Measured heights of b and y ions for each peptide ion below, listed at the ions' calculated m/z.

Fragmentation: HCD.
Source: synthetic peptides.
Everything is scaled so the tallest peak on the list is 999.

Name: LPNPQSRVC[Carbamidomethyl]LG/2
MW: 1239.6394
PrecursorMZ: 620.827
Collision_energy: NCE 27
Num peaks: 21
189.123 50 y2
211.144 140 b2
325.187 210 b3
349.154 60 y3
446.754 10 b8²⁺
448.222 10 y4
458.737 350 y8²⁺
515.759 160 y9²⁺
526.769 200 b9²⁺
550.298 20 b5
564.285 999 y10²⁺
583.311 160 b10²⁺
604.324 30 y5
691.356 100 y6
793.432 20 b7
819.414 50 y7
892.500 50 b8
916.467 899 y8
1030.510 360 y9
1052.531 20 b9
1127.563 50 y10

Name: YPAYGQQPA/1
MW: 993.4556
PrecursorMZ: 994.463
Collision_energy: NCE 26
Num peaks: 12
187.108 70 y2
261.123 40 b2
315.166 50 y3
332.160 150 b3
495.224 110 b4
552.245 40 b5
663.310 110 y6
680.304 300 b6
734.347 20 y7
808.362 999 b7
831.400 80 y8
905.415 40 b8

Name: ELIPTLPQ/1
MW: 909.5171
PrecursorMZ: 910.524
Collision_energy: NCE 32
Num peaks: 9
147.076 60 y1
243.134 230 b2
244.129 999 y2
356.218 150 b3
357.213 120 y3
554.318 240 b5
555.314 240 y5
667.403 60 b6
668.398 40 y6

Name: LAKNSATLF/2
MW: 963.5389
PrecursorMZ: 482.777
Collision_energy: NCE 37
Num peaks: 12
166.086 999 y1
185.128 90 b2
279.170 230 y2
313.223 30 b3
343.695 20 b7²⁺
427.266 70 b4
514.298 60 b5
585.336 120 b6
686.383 230 b7
780.425 40 y7
799.467 30 b8
851.462 30 y8

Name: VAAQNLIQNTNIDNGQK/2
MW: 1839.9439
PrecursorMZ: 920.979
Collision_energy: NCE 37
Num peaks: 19
147.113 160 y1
171.113 909 b2
242.150 430 b3
275.171 100 y2
332.193 490 y3
370.208 260 b4
446.236 999 y4
484.251 220 b5
561.263 999 y5
597.336 260 b6
674.347 410 y6
710.420 40 b7
788.390 310 y7
889.437 350 y8
1003.480 450 y9
1131.539 300 y10
1244.623 340 y11
1357.707 70 y12
1471.750 50 y13

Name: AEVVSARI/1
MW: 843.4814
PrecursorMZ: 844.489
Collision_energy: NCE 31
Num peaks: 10
201.087 454 b2
288.203 91 y2
300.155 908 b3
359.240 91 y3
399.224 272 b4
446.272 91 y4
486.256 136 b5
557.293 45 b6
644.409 999 y6
713.394 454 b7

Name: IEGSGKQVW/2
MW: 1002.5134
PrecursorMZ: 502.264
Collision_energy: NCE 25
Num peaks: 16
205.097 290 y1
243.134 539 b2
300.155 40 b3
304.166 40 y2
350.685 10 b7²⁺
387.187 10 b4
400.219 20 b8²⁺
432.224 10 y3
445.722 10 y8²⁺
572.304 20 b6
617.341 60 y5
700.362 80 b7
704.373 60 y6
761.394 999 y7
799.431 330 b8
890.437 310 y8

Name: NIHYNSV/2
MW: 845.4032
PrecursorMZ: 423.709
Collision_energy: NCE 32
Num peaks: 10
118.086 779 y1
205.118 440 y2
228.134 120 b2
321.653 30 b5²⁺
365.193 999 b3
528.257 380 b4
619.283 50 y5
642.299 360 b5
729.331 150 b6
732.367 80 y6

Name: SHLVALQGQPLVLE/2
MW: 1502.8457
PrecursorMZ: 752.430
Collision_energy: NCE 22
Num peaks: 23
148.060 60 y1
225.098 20 b2
261.145 739 y2
338.182 30 b3
360.213 110 y3
437.251 70 b4
467.759 50 b9²⁺
508.288 60 b5
516.285 150 b10²⁺
570.350 519 y5
572.827 430 b11²⁺
621.372 120 b6
622.362 999 b12²⁺
678.904 370 b13²⁺
749.430 110 b7
755.430 40 y7
806.452 30 b8
883.488 40 y8
934.510 470 b9
996.572 10 y9
1067.609 20 y10
1144.647 150 b11
1243.716 340 b12

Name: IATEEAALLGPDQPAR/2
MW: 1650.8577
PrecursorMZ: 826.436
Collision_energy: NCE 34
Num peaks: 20
175.119 130 y1
185.128 100 b2
246.156 20 y2
286.176 50 b3
343.209 220 y3
415.219 20 b4
471.267 589 y4
544.261 20 b5
586.294 30 y5
615.298 70 b6
683.347 290 y6
686.336 100 b7
740.369 999 y7
799.420 30 b8
853.453 549 y8
966.537 320 y9
1037.574 280 y10
1108.611 190 y11
1237.654 100 y12
1366.696 40 y13

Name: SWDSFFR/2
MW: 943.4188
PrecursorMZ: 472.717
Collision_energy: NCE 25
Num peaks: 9
175.119 20 y1
274.119 320 b2
322.187 30 y2
389.146 50 b3
429.201 30 y6²⁺
469.256 40 y3
556.288 220 y4
671.315 999 y5
857.394 20 y6

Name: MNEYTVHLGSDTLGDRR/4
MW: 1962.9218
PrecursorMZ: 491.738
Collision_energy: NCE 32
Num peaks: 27
166.114 460 y2²⁺
175.119 200 y1
246.091 200 b2
308.680 20 y5²⁺
331.220 310 y2
359.204 619 y6²⁺
375.133 50 b3
409.546 639 y11³⁺
416.717 10 y7²⁺
442.569 140 y12³⁺
460.233 40 y8²⁺
476.251 230 y13³⁺
488.744 779 y9²⁺
503.268 40 y4
530.606 250 y14³⁺
545.286 839 y10²⁺
573.620 90 y15³⁺
611.634 90 y16³⁺
613.815 999 y11²⁺
616.353 10 y5
663.350 360 y12²⁺
713.873 509 y13²⁺
717.400 60 y6
795.405 300 y14²⁺
859.926 30 y15²⁺
976.481 30 y9
1089.565 10 y10